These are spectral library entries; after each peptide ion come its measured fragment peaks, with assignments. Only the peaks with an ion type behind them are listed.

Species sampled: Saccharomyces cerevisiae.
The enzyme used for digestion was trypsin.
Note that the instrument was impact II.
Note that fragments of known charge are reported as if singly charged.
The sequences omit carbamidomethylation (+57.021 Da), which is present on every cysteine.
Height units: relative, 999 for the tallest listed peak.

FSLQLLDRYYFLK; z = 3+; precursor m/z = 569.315
204.132 (166) [y3++];
407.268 (75) [y3+];
502.765 (84) [y7++];
615.851 (123) [y9++];
671.368 (80) [y10-NH3++];
770.925 (99) [y12-H2O++];
1100.556 (69) [y8-NH3+];
1358.739 (422) [y10+];
1471.821 (582) [y11+];
1558.866 (999) [y12+]
Confidence: high, 95%